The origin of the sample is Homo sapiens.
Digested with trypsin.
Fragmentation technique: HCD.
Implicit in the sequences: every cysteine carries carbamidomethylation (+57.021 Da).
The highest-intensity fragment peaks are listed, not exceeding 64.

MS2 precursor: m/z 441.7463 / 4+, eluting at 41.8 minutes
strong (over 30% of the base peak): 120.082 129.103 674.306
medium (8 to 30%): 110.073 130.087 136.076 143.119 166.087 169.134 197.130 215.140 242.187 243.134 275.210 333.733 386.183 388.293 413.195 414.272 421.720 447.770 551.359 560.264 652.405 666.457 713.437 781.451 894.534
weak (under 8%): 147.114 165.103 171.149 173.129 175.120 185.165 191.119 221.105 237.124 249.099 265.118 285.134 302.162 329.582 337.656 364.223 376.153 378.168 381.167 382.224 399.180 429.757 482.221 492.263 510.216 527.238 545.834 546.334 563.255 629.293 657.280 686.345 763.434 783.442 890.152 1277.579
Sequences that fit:
* FQHFNPVLETYIKK | 0.99
Formula: C85H126N20O21; Mass error: +8.7 ppm; Bonds covered: 11 of 13; Protein: Dedicator of cytokinesis protein 1 (DOCK1, Q14185); Position in protein: 691-704; Protein's organism: Homo sapiens; Precursor neutral mass: 1762.956 Da
Peaks accounted for:
imm. F	120.082
y1-H2O	129.103
b5	674.306
y5	652.405
b3	413.195
imm. Y	136.076
b6^2	386.183
internal-PV-CO	169.134
y6	781.451
y7	894.534
y2	275.210
imm. H	110.073
b4	560.264
internal-PV	197.130
internal-LE-CO	215.140
y3	388.293
internal-LE	243.134
y4	551.359
y1-NH3	130.087
internal-IK	242.187
y7^2	447.770
y1	147.114
internal-QHFN	527.238
b5-NH3	657.280
internal-TY-CO	237.124
y6-H2O^2	382.224
b5^2	337.656
internal-HFN	399.180
internal-TY	265.118
y9^2 isotope	546.334
y9^3	364.223
y6-H2O	763.434
y9^2	545.834
b8^2	492.263
internal-HF	285.134